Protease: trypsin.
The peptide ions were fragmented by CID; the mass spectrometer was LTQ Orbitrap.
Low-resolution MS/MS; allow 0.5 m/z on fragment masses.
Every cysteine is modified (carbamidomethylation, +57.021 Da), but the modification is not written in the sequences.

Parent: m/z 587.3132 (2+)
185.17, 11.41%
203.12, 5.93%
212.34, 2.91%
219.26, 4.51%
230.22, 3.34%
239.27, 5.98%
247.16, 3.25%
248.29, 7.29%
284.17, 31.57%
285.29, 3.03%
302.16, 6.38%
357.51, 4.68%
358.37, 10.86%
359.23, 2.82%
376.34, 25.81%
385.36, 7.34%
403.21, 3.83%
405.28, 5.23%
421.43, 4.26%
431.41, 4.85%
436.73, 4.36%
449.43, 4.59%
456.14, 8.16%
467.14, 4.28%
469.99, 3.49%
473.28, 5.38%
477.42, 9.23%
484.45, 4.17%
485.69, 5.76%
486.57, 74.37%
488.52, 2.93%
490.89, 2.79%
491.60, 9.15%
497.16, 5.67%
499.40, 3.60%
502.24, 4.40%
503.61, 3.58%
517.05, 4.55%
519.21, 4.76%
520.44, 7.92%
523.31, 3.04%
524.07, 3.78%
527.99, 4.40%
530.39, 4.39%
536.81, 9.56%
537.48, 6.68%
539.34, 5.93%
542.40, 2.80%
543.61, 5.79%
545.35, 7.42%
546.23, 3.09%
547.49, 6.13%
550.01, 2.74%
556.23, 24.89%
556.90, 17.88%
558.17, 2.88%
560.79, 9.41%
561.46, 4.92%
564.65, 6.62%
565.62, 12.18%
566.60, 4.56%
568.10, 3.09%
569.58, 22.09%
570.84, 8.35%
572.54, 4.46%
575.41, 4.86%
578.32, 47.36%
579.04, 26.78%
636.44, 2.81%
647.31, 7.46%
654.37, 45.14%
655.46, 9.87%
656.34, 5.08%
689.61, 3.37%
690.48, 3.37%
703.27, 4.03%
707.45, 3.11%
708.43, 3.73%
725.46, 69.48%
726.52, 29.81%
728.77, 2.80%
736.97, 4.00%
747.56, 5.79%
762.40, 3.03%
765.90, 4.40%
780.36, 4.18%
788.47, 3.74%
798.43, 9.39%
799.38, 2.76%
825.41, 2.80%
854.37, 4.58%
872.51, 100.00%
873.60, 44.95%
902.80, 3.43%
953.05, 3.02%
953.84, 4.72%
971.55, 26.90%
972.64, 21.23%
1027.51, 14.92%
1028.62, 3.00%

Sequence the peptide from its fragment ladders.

Charge 2+ and m/z 587.3132 put the neutral mass of the precursor at 1172.612 Da.

y ions in order from the C-terminus, measured from water plus a proton (19.018):
y2 248.29: +229.27 = a mass that would fit D + N, or K/Q + T
y3 376.34: +128.05 = K/Q
y5 654.37: +278.03 = a mass that would fit D + Y, or F + M, or M + M(+15.99)
y6 725.46: +71.09 = A
y7 872.51: +147.05 = F
y8 971.55: +99.04 = V
Gap between the last y ion and the whole peptide (MH+): 202.07 = a mass that would fit A + M, or D + S, or T + T

b ions read from the N-terminal end; the starting point is a proton (1.007):
b2 203.12: +202.11 = a mass that would fit A + M, or D + S, or T + T
b3 302.16: +99.04 = V
b 798.43: +496.27 = a gap that this step does not resolve
b 1027.51: +229.08 = a mass that would fit D + N, or K/Q + T
End of the b ladder to MH+ - H2O: 128.10 = K/Q

Joining the ladders at b 1027.51 and y 248.29: 101.17 = T

That gives {202.11}VFA{278.03}(K/Q)T(K/Q); these steps do not settle the rest.

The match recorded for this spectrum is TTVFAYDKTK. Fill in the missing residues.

202.11 = TT (calculated 202.095)
278.03 = YD (calculated 278.090)
Calculated mass 1172.608 Da; observed 1172.612 Da.

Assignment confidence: 99%
Peak assignments: y7 872.51; y8 2+ 486.57; y6 725.46; parent-H2O 2+ 578.32; y5 654.37; y7 M+1 873.60; b3-H2O 284.17; y6 M+1 726.52; y8 971.55; y3 376.34; y8 M+1 972.64; b9 1027.51; b2-H2O 185.17; y3-H2O 358.37; y5 M+1 655.46; y9 2+ 536.81; b7 798.43; y8-H2O 2+ 477.42; y2 248.29; b3 302.16; b2 203.12; y4-H2O 473.28; b7-H2O 780.36; y6-NH3 708.43; y2-H2O 230.22; y6-H2O 707.45; b9 M+1 1028.62; y5-H2O 636.44; b7 M+1 799.38